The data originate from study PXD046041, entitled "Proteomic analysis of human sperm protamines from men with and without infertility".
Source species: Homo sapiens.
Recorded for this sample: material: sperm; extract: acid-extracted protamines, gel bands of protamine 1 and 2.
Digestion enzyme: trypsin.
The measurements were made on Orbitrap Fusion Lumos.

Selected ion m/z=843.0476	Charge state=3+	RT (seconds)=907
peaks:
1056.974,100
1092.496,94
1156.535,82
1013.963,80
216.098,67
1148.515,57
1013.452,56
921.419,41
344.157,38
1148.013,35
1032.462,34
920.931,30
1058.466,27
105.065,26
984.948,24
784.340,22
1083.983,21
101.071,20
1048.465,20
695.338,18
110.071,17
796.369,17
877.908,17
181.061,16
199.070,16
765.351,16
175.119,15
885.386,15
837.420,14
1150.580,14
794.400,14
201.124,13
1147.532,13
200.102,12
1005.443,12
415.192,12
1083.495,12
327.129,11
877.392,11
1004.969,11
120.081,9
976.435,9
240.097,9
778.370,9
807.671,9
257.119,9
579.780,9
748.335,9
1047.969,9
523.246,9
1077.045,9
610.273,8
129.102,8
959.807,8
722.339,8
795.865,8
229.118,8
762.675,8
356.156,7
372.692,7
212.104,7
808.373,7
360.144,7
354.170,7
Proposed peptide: SQQASGQSYSSREVFTSSSSSSSR, firm, 99%
PTMs: none | Monoisotopic mass: 2526.1219 Da | Precursor error: -0.4 ppm | Cleavages seen: 14 of 23 | Protein: Keratin, type I cytoskeletal 16 (KRT16, P08779) | Position in protein: 430-453 | Observed mass: 2526.121 Da | Peptide ends: one end was not made by the enzyme | Order taken from the database: S1-Q2, S10-V14
Peak annotations:
175.119: y1+
523.246: y5+
610.273: y6+
784.340: y8+
885.386: y9+
1032.462: y10+
795.865: y15++
877.392: y16++
920.931: y17++
984.948: y18++
1013.452: y19++
1056.974: y20++
1092.496: y21++
1156.535: y22++
216.098: b2+
344.157: b3+
415.192: b4+
748.335: b14++
976.435: y18-NH3++
1047.969: y20-H2O++
1048.465: y20-NH3++
1083.495: y21-H2O++
1083.983: y21-NH3++
1147.532: y22-H2O++
1148.013: y22-NH3++
199.070: b2-NH3+
327.129: b3-NH3+
200.102: int QA
201.124: int EV-CO
229.118: int EV
101.071: Imm-Q
120.081: Imm-F
1148.515: y22-NH3++ iso1